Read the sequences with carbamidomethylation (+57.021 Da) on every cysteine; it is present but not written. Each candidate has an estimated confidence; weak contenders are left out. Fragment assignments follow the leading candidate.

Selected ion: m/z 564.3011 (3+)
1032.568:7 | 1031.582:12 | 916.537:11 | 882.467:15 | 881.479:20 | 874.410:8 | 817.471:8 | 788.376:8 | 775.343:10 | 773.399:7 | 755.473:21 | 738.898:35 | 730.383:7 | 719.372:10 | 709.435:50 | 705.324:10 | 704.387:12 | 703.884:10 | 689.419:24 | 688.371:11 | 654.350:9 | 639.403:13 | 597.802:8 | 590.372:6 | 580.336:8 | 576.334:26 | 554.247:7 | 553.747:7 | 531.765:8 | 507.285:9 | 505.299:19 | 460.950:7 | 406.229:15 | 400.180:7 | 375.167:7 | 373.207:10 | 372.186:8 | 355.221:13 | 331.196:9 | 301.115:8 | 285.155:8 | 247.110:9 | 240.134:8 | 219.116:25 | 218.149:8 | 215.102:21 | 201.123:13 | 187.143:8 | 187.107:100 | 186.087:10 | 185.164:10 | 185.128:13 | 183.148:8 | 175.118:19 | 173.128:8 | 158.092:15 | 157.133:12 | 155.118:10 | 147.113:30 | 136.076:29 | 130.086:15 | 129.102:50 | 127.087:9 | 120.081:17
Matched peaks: 147.113 (y1 +K) | 218.149 (y2 +A) | 406.229 (y4 +ST) | 505.299 (y5 +V) | 576.334 (y6 +A) | 689.419 (y7 +L) | 817.471 (y8 +Q) | 916.537 (y9 +V) | 1031.582 (y10 +D) | 580.336 (y11²⁺ +K) | 688.371 (y13²⁺ +SE) | 738.898 (y14²⁺ +T) | 215.102 (b2 +DV) | 775.343 (b7) | 874.410 (b8 +V) | 129.102 (y1-H2O) | 130.086 (y1-NH3) | 201.123 (y2-NH3) | 507.285 (y10-H2O²⁺) | 730.383 (y14-NH3²⁺) | 187.107 (a2) | 157.133 (int(LA-CO)) | 185.128 (int(LA))
Ranking: {"DVTSEKDVQLAVSTAK": "very strong, 99%"}
Formula: C71H123N19O28
Monoisotopic mass: 1689.8785 Da
Share of listed intensity explained: 49%
Species: Nasonia vitripennis
Measured neutral mass: 1689.881 Da

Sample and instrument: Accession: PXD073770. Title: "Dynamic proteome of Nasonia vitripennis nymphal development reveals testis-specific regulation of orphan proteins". Species: Nasonia vitripennis. Digestion: trypsin. Mass spectrometer used: Q Exactive HF.